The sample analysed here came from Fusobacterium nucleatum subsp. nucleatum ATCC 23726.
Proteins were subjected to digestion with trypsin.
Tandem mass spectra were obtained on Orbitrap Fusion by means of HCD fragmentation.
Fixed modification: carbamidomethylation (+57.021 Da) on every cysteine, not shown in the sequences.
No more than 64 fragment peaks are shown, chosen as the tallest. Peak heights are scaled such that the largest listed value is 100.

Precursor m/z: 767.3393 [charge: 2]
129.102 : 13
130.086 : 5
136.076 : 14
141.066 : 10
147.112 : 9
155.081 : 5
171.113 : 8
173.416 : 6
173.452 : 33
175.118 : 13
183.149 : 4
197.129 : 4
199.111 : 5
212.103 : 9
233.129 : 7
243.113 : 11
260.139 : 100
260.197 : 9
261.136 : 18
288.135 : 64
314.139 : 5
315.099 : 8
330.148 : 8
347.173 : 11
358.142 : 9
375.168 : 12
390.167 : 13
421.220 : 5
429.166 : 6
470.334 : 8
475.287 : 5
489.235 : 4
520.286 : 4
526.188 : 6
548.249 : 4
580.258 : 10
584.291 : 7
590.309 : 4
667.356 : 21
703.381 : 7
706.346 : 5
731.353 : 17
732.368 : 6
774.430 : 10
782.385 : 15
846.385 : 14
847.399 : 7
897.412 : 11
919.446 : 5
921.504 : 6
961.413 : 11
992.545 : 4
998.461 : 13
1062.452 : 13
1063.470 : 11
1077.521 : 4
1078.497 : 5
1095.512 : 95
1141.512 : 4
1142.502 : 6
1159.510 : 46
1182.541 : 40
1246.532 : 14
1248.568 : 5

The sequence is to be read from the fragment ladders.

Precursor (2+) at m/z 767.3393: neutral mass 1532.664 Da.

y fragments, read from the C-terminus, starting with one water and one proton (19.018):
y1 175.118: +156.100 = R
y3 421.220: +246.102 = possibly M(+15.99) + V (order not shown)
y4 584.291: +163.071 = Y
y5 731.353: +147.062 = F
y6 846.385: +115.032 = D
y7 961.413: +115.028 = D
y8 1062.452: +101.039 = T
y9 1159.510: +97.058 = P
y10 1246.532: +87.022 = S
What remains between the final y ion and the whole peptide (MH+)? 287.14 = possibly M + R, or T + W (order not shown)

b ladder, starting at 1.007 for a proton, read from the N-terminus:
b1 141.066: +140.059 = N with the terminal +26.02
b2 288.135: +147.069 = F
b3 375.168: +87.033 = S

Putting the steps together: [+26.0157]-NFSPTDDFY[246.102 Da]R. This is not a full sequence.

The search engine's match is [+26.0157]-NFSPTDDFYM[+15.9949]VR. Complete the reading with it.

246.102 Da is M[+15.9949]V, whose residues add up to 246.104.
Whole peptide: calculated 1532.661 Da, measured 1532.664.

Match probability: 85%
Fragment ions: {"y1": 175.12, "y3": 421.22, "y4": 584.29, "y5": 731.35, "y6": 846.39, "y7": 961.41, "y8": 1062.45, "y9": 1159.51, "y9(2+)": 580.26, "y10": 1246.53, "b1": 141.07, "b2": 288.14, "b3": 375.17, "y4-64": 520.29, "y5-64": 667.36, "y6-64": 782.39, "y7-64": 897.41, "y8-64": 998.46, "y9-64": 1095.51, "y9-18": 1141.51, "y9-17": 1142.50, "y10-64": 1182.54, "b3-17": 358.14, "a2": 260.14, "a3": 347.17, "immonium Y": 136.08}